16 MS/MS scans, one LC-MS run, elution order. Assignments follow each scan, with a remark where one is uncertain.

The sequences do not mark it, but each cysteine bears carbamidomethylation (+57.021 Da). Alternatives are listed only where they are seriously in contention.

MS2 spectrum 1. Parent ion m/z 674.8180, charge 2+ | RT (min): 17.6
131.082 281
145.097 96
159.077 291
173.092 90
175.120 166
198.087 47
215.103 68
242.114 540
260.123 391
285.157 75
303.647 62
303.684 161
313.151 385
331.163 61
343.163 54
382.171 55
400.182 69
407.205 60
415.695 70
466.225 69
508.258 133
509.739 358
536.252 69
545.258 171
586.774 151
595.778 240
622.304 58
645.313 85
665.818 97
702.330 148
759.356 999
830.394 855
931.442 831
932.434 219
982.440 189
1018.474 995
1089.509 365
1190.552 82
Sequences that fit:
* SATASTAGGHTMTR [confident, 99%]
Error: +1.0 ppm
Fragment matches: y1 (175.12) | y3 (407.21) | y4 (508.26) | y5 (645.31) | y6 (702.33) | y7 (759.36) | y8 (830.39) | y8++ (415.70) | y9 (931.44) | y9++ (466.23) | y10 (1018.47) | y10++ (509.74) | y11 (1089.51) | y11++ (545.26) | y12 (1190.55) | y12++ (595.78) | b2 (159.08) | b3 (260.12) | b4 (331.16) | y11-H2O++ (536.25) | y12-H2O++ (586.77) | y13-H2O++ (622.30) | b3-H2O (242.11) | b4-H2O (313.15) | b5-H2O (400.18) | a2 (131.08) | precursor-H2O++ (665.82) | int. AT-CO (145.10) | int. AT (173.09)

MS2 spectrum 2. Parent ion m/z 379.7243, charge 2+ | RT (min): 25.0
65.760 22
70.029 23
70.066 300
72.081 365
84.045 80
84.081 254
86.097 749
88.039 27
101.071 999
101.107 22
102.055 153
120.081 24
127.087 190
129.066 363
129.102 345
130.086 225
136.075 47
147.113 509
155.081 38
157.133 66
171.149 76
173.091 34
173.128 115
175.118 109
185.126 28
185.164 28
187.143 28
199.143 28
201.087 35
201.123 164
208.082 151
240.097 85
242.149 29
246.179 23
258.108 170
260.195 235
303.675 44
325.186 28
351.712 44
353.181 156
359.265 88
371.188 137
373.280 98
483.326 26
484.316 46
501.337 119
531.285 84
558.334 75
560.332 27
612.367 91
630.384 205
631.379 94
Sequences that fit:
* GAEQILK [confident, 98%]
Error: +0.8 ppm
Fragment matches: y1 (147.11) | y2 (260.20) | y3 (373.28) | y4 (501.34) | y5 (630.38) | b2 (129.07) | b3 (258.11) | y1-H2O (129.10) | y1-NH3 (130.09) | y4-H2O (483.33) | y4-NH3 (484.32) | y5-H2O (612.37) | b3-H2O (240.10) | a2 (101.07) | int. AE-CO (173.09) | int. AE (201.09) | int. QI (242.15) | immonium E-H2O (84.05) | immonium K-NH3 (84.08) | immonium L/I (86.10) | immonium K (101.11) | immonium E (102.06)

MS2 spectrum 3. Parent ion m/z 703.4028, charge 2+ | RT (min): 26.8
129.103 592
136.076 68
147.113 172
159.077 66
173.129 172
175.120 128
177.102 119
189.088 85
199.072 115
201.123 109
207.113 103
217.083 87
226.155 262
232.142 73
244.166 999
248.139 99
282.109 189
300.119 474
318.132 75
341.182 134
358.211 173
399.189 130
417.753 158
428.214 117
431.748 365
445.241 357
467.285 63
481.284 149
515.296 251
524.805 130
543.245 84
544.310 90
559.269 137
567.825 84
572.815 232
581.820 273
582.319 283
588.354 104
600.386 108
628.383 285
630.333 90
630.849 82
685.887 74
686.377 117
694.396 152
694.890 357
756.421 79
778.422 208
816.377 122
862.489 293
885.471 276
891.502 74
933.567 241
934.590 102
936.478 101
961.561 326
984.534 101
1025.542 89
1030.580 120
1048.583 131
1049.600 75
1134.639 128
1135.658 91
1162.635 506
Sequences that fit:
* SASIRIPHVSNPK [fairly confident, 95%]
Error: +5.2 ppm
Fragment matches: y1 (147.11) | y2 (244.17) | y3 (358.21) | y4 (445.24) | y5 (544.31) | y6++ (341.18) | y7 (778.42) | y8 (891.50) | b2 (159.08) | b5 (515.30) | b6 (628.38) | b8 (862.49) | b8++ (431.75) | b9 (961.56) | b9++ (481.28) | b10 (1048.58) | b10++ (524.81) | b11 (1162.64) | b11++ (581.82) | y1-H2O (129.10) | y2-H2O (226.16) | y4-NH3 (428.21) | b10-H2O (1030.58) | b11-H2O++ (572.82) | a6 (600.39) | a9 (933.57) | a11 (1134.64) | precursor-H2O++ (694.40) | precursor-NH3++ (694.89) | int. SI-CO (173.13) | int. SI (201.12) | b11++ iso1 (582.32)

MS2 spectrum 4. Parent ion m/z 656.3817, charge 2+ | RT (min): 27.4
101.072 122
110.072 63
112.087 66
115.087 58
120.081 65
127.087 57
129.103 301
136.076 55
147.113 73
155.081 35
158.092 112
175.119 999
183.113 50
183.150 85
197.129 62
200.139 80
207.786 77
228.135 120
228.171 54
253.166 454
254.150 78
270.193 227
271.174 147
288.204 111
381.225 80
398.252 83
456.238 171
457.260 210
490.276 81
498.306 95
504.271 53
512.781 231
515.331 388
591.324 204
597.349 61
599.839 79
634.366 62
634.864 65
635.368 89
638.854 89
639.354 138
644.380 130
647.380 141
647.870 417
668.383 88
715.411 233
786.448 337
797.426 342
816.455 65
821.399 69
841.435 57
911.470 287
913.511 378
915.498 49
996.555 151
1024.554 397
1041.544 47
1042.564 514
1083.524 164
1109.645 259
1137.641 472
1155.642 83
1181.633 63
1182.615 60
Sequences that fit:
* LRQQAAENLLR [confident, 99%]
Error: +5.3 ppm
Fragment matches: y1 (175.12) | y2 (288.20) | y4 (515.33) | y5 (644.38) | y6 (715.41) | y7 (786.45) | y9 (1042.56) | y10++ (599.84) | b2 (270.19) | b3 (398.25) | b5 (597.35) | b6 (668.38) | b7 (797.43) | b8 (911.47) | b8++ (456.24) | b9 (1024.55) | b9++ (512.78) | b10 (1137.64) | y1-NH3 (158.09) | y2-NH3 (271.17) | y4-NH3 (498.31) | y10-NH3 (1181.63) | y10-NH3++ (591.32) | b2-NH3 (253.17) | b3-NH3 (381.23) | b9-NH3++ (504.27) | a9 (996.56) | a10 (1109.65) | precursor-H2O++ (647.38) | precursor-NH3++ (647.87) | int. NL-CO (200.14) | int. NL (228.14) | immonium Q (101.07) | immonium R-NH3 (112.09)

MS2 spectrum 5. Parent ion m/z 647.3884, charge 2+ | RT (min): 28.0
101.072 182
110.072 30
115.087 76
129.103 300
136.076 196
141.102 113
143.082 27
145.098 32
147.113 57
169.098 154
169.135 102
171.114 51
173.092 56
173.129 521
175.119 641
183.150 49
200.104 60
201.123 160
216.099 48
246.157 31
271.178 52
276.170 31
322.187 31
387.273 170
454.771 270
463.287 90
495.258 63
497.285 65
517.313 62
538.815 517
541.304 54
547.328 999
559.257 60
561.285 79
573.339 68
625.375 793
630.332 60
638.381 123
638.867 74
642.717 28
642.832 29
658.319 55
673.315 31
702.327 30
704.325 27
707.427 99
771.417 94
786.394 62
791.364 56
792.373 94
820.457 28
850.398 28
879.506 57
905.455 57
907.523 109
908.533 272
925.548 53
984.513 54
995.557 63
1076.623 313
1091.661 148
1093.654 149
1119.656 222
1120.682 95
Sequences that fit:
* TVPAPVRGELVR [fairly confident, 90%]
Error: +4.5 ppm
Fragment matches: y1 (175.12) | y3 (387.27) | y5 (573.34) | y8 (925.55) | y8++ (463.29) | y10 (1093.65) | y10++ (547.33) | b2 (201.12) | b11 (1119.66) | y8-NH3 (908.53) | y8-NH3++ (454.77) | y10-NH3 (1076.62) | y10-NH3++ (538.82) | a2 (173.13) | a11 (1091.66) | precursor-H2O++ (638.38) | precursor-NH3++ (638.87) | int. PA-CO (141.10) | int. PA (169.10)

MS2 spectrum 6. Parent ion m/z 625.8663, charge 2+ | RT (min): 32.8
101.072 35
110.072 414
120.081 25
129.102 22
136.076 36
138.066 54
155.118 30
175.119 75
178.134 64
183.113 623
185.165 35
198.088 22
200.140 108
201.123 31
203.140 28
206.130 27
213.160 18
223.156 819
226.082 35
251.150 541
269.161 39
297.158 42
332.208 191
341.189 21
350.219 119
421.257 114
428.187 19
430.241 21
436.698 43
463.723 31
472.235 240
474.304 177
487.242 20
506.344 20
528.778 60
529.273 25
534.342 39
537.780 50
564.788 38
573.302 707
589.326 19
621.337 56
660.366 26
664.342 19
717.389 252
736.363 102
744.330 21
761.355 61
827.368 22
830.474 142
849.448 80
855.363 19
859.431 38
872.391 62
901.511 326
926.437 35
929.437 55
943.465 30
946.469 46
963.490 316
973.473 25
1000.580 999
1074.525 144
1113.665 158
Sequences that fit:
* HIVAIGADSIVR [confident, 99%]
Error: +3.0 ppm
Fragment matches: y1 (175.12) | y4 (474.30) | y5 (589.33) | y6 (660.37) | y7 (717.39) | y8 (830.47) | y9 (901.51) | y10 (1000.58) | y11 (1113.67) | b2 (251.15) | b3 (350.22) | b4 (421.26) | b5 (534.34) | b3-H2O (332.21) | a2 (223.16) | a5 (506.34) | int. SI-H2O (183.11) | int. IV-CO (185.17) | int. SI (201.12) | int. IV (213.16) | immonium H (110.07)

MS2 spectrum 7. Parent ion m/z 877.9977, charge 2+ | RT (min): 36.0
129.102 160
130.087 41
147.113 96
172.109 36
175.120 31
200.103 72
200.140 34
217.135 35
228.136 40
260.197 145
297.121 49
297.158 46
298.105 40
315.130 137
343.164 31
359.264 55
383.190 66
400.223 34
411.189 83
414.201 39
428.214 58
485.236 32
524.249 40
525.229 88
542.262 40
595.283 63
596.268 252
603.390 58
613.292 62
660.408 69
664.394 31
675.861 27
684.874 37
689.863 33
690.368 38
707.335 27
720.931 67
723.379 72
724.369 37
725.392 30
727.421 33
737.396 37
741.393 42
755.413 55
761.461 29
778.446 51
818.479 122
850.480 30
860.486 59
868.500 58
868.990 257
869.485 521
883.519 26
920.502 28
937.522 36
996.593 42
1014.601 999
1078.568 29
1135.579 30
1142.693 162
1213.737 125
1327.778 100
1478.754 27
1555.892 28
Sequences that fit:
* QADLNAKPVGTGPFVLK [confident, 99%]
Error: +4.7 ppm
Fragment matches: y1 (147.11) | y2 (260.20) | y3 (359.26) | y5 (603.39) | y6 (660.41) | y7 (761.46) | y8 (818.48) | y10 (1014.60) | y11 (1142.69) | y12 (1213.74) | y13 (1327.78) | y13++ (664.39) | y14++ (720.93) | y15 (1555.89) | y15++ (778.45) | b2 (200.10) | b3 (315.13) | b4 (428.21) | b5 (542.26) | b6 (613.29) | b7 (741.39) | b9 (937.52) | y1-H2O (129.10) | y1-NH3 (130.09) | y10-H2O (996.59) | b3-H2O (297.12) | b3-NH3 (298.11) | b4-NH3 (411.19) | b5-H2O (524.25) | b5-NH3 (525.23) | b6-H2O (595.28) | b6-NH3 (596.27) | b7-H2O (723.38) | b7-NH3 (724.37) | b9-NH3 (920.50) | b11-NH3 (1078.57) | b12-NH3 (1135.58) | b14-H2O++ (689.86) | b15-NH3 (1478.75) | a2 (172.11) | a4 (400.22) | precursor-H2O++ (868.99) | precursor-NH3++ (869.49) | int. AK (200.14) | int. LN (228.14) | int. DLN (343.16) | int. ADLN (414.20) | b14-H2O++ iso1 (690.37)

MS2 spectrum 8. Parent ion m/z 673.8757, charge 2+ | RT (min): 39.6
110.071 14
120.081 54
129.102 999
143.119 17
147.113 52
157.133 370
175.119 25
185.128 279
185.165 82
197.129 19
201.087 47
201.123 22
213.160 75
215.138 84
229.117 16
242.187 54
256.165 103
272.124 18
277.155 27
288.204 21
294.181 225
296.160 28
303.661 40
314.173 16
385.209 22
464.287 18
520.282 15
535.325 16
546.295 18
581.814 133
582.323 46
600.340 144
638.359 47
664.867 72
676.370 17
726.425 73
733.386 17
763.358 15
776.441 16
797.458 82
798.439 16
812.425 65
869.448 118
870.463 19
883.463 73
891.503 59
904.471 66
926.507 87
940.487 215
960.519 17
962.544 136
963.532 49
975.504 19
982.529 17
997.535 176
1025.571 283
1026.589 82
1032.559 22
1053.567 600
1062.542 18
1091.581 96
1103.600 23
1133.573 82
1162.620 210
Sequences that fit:
* ALAEAAREAGLKF [confident, 99%]
Error: +1.1 ppm
Fragment matches: y2 (294.18) | y4 (464.29) | y5 (535.33) | y8 (891.50) | y9 (962.54) | y10 (1091.58) | y10++ (546.30) | y11 (1162.62) | y11++ (581.81) | y12++ (638.36) | b2 (185.13) | b3 (256.17) | b4 (385.21) | b8 (812.43) | b9 (883.46) | b10 (940.49) | b11 (1053.57) | y2-NH3 (277.16) | a2 (157.13) | a11 (1025.57) | precursor-H2O++ (664.87) | int. AE (201.09) | int. LK (242.19) | int. AEA (272.12) | immonium F (120.08)
Apparently also in the isolation window: EIAAGQVGVEMLK (2+), giving y1 (147.11) | b3 (314.17) | y4 (520.28) | y6 (676.37) | y9 (960.52)

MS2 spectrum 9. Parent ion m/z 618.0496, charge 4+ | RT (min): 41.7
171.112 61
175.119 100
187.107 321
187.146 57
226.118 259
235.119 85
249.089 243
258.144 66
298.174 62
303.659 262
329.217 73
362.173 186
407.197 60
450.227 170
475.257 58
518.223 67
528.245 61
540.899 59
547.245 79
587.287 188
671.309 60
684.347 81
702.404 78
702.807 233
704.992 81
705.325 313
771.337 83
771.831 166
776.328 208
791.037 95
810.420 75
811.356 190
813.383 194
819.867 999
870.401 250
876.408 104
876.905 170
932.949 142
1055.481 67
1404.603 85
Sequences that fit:
* VSGLTM(+15.99)LLPHGYEGQGPEHSSTR [confident, 99%]
Error: -2.5 ppm
Fragment matches: y1 (175.12) | y4 (450.23) | y5 (587.29) | y7 (813.38) | y7++ (407.20) | y8 (870.40) | y10 (1055.48) | y10++ (528.25) | y13 (1404.60) | y13++ (702.81) | y14++ (771.34) | y15++ (819.87) | y16++ (876.41) | y17++ (932.95) | y18+++ (671.31) | y19+++ (704.99) | b2 (187.11) | y15-NH3++ (811.36) | b3-H2O (226.12) | int. GL (171.11) | int. PH (235.12) | int. TM(+15.99) (249.09) | int. SGL (258.14) | int. LTM(+15.99) (362.17) | int. LTM(+15.99)L (475.26) | y16++ iso1 (876.91)

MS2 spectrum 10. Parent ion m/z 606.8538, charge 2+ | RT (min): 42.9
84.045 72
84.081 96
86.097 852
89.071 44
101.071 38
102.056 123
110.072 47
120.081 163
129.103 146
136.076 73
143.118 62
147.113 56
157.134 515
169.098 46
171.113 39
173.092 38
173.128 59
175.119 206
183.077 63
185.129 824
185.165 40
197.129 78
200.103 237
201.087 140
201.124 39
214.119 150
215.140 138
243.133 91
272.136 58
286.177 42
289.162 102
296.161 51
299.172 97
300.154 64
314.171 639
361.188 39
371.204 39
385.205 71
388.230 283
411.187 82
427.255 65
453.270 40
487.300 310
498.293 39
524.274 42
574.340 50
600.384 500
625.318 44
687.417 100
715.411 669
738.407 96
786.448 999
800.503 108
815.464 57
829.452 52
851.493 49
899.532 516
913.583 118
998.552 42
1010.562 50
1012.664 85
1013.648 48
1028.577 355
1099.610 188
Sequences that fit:
* LAELADLVVNR [confident, 99%]
Error: +4.7 ppm
Fragment matches: y1 (175.12) | y2 (289.16) | y3 (388.23) | y4 (487.30) | y5 (600.38) | y6 (715.41) | y7 (786.45) | y8 (899.53) | y9 (1028.58) | y10 (1099.61) | b2 (185.13) | b3 (314.17) | b4 (427.26) | b5 (498.29) | y2-NH3 (272.14) | y3-NH3 (371.20) | y9-H2O (1010.56) | b3-H2O (296.16) | a2 (157.13) | a3 (286.18) | int. AE-CO (173.09) | int. AE-H2O (183.08) | int. AE (201.09) | int. EL-CO (215.14) | int. EL (243.13) | int. LAD (300.15) | immonium E-H2O (84.05) | immonium L/I (86.10) | immonium E (102.06)
Apparently also in the isolation window: VNFILYDTVK (2+), giving y1 (147.11) | b2 (214.12) | b3 (361.19) | y5 (625.32) | y6 (738.41) | y7 (851.49) | y8 (998.55)

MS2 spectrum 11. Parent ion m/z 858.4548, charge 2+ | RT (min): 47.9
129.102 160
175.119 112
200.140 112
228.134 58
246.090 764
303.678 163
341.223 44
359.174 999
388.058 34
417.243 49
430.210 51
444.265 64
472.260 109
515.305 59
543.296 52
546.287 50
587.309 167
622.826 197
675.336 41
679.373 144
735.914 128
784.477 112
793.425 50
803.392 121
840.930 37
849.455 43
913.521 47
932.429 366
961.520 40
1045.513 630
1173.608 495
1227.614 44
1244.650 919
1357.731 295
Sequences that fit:
* MNLIAKLEQEEIER [confident, 99%]
Error: +1.6 ppm
Fragment matches: y1 (175.12) | y3 (417.24) | y4 (546.29) | y5 (675.34) | y6 (803.39) | y7 (932.43) | y8 (1045.51) | y9 (1173.61) | y9++ (587.31) | y10 (1244.65) | y10++ (622.83) | y11 (1357.73) | y11++ (679.37) | y12++ (735.91) | b2 (246.09) | b3 (359.17) | b4 (472.26) | b5 (543.30) | b7 (784.48) | b8 (913.52) | y10-NH3 (1227.61) | a4 (444.27) | a5 (515.31) | precursor-H2O++ (849.46) | int. AK (200.14) | int. NL (228.13)

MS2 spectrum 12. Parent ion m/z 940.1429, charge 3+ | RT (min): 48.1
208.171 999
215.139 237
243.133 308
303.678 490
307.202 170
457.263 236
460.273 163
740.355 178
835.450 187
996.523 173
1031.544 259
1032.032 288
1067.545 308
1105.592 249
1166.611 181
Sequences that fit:
* LEEDAQAAGTAAADKATVGNVLFDIEAK [tentative, 60%]
Fragment matches: y4 (460.27) | y7 (835.45) | y10 (1105.59) | y21++ (1031.54) | y24++ (1166.61) | b2 (243.13) | a2 (215.14)

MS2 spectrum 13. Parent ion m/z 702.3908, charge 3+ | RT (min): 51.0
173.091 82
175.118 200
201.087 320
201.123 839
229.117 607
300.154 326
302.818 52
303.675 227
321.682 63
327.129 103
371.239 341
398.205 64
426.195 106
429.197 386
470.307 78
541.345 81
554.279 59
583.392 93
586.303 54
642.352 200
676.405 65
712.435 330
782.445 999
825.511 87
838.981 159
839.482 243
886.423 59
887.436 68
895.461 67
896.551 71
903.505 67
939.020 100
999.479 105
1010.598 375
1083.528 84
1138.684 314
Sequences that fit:
* DLAEIPDNVKNAIEIVPVR [confident, 99%]
Error: -1.1 ppm
Fragment matches: y1 (175.12) | y3 (371.24) | y4 (470.31) | y5 (583.39) | y6 (712.44) | y7 (825.51) | y8 (896.55) | y9 (1010.60) | y10 (1138.68) | y12++ (676.41) | y14++ (782.45) | y15++ (838.98) | y16++ (903.51) | y17++ (939.02) | b2 (229.12) | b3 (300.15) | b4 (429.20) | a2 (201.12) | int. AE-CO (173.09) | int. AE (201.09) | int. PDN (327.13) | int. PDNV (426.20) | y15++ iso1 (839.48)

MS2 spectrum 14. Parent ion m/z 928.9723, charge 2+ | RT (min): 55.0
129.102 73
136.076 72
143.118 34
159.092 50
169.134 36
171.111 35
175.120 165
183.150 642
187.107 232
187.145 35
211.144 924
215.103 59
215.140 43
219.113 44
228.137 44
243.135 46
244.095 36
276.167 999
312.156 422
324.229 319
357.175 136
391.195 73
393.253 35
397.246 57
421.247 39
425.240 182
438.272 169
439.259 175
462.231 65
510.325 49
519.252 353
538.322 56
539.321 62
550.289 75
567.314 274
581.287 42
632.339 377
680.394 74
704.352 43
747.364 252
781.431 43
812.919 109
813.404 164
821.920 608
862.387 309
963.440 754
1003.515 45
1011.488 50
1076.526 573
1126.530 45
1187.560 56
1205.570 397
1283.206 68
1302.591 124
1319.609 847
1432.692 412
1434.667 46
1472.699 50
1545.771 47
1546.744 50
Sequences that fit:
* DVPLLNELTDDLGADTR [confident, 99%]
Error: +7.4 ppm
Fragment matches: y1 (175.12) | y2 (276.17) | y3 (391.20) | y4 (462.23) | y5 (519.25) | y6 (632.34) | y7 (747.36) | y8 (862.39) | y9 (963.44) | y10 (1076.53) | y11 (1205.57) | y12 (1319.61) | y13 (1432.69) | y14 (1545.77) | y15++ (821.92) | b2 (215.10) | b3 (312.16) | b4 (425.24) | b5 (538.32) | y11-H2O (1187.56) | y12-NH3 (1302.59) | y15-H2O++ (812.92) | y15-NH3++ (813.40) | a2 (187.11) | a4 (397.25) | int. PL-CO (183.15) | int. LT-CO (187.15) | int. PL (211.14) | int. LT (215.14) | int. EL (243.14) | int. NE (244.10) | int. PLL (324.23) | int. LNE (357.18) | int. PLLN (438.27) | int. PLLNE (567.31) | int. PLLNEL (680.39)

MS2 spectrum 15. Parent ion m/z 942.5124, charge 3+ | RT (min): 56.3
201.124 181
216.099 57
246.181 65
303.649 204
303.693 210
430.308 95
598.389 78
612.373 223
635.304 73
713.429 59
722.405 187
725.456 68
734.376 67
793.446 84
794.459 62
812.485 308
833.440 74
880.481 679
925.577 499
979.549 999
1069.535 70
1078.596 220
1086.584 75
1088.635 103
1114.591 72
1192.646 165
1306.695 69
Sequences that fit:
* SLIGKVDVIYTNTDNNVVSAYEALVK [confident, 99%]
Error: +10.4 ppm
Fragment matches: y2 (246.18) | y4 (430.31) | y6 (722.41) | y7 (793.45) | y8 (880.48) | y9 (979.55) | y10 (1078.60) | y11 (1192.65) | y12 (1306.70) | b2 (201.12) | b6 (598.39) | b7 (713.43) | b8 (812.49) | b9 (925.58) | b10 (1088.64) | int. TN (216.10)

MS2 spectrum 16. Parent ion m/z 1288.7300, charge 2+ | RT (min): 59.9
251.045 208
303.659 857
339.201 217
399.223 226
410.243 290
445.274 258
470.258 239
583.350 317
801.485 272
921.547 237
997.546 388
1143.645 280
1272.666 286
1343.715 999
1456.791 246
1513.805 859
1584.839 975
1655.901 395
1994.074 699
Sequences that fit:
* VLLADAPQLAAGLAENVEATALNIAK [fairly confident, 90%]
Error: +9.1 ppm
Fragment matches: y4 (445.27) | y8 (801.49) | y11 (1143.65) | y12 (1272.67) | y13 (1343.72) | y14 (1456.79) | y15 (1513.81) | y16 (1584.84) | y17 (1655.90) | y20 (1994.07) | y20++ (997.55) | b6 (583.35) | b9 (921.55) | int. PQL (339.20)

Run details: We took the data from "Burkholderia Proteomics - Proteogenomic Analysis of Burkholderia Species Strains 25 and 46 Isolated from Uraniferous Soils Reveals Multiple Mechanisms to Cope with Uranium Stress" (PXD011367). The sample was sourced from Burkholderia sp. H5.7(2011). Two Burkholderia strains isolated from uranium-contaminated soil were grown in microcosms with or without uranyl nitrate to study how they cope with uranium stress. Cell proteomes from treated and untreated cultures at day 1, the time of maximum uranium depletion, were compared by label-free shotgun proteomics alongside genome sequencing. The sample: strain: SRS-46; genome: SAMN08567954; material: cells; treatment: untreated (no uranium); dose: 0 µM uranium; time: 1 day; medium: 4 M medium with 0.04% yeast extract. Protease for the digest: trypsin. Instrument | Q Exactive.